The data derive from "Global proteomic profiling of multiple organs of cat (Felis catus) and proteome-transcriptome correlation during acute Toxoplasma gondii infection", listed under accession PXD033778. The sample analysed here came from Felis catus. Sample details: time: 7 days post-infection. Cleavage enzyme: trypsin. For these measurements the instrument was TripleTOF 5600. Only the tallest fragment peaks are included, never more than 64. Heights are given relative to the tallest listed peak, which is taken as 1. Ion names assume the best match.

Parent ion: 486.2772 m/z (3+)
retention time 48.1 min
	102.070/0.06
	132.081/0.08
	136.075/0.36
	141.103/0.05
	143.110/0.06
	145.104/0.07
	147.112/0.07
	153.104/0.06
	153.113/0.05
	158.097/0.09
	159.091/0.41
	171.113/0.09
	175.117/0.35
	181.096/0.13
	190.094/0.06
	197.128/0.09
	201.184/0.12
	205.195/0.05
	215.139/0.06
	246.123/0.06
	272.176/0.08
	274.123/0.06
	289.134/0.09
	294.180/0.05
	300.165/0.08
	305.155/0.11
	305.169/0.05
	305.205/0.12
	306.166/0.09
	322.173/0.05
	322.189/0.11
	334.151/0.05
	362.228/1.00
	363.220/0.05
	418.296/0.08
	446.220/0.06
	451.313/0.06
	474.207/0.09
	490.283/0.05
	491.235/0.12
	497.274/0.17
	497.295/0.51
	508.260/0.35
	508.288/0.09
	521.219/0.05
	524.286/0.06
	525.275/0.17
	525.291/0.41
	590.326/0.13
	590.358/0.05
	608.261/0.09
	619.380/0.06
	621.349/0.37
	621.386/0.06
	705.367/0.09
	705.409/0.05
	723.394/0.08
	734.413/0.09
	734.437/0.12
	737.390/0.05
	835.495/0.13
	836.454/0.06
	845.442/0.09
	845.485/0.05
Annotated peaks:
mz,ion
362.228,b1
497.295,a2
525.291,b2
159.091,immonium W
621.349,y4
136.075,immonium Y
175.117,y1
508.260,y3
835.495,y6
734.437,y5
491.235,y3-NH3
322.189,y2
197.128,int(TL-H2O)
723.394,b4
215.139,int(TL)
246.123,y3-NH3^2+
334.151,int(WF)
Sequences that fit:
1) [+304.2054]-GYPTLLWFR 99%
Modifications: an iTRAQ 8-plex tag on the N-terminus
Calculated mass: 1455.8181 Da
Precursor error: -5.7 ppm
Intensity explained: 56%
Bond coverage: 8 of 8
Protein match: protein disulfide-isomerase (TXNDC5, A0ABI7XHH0)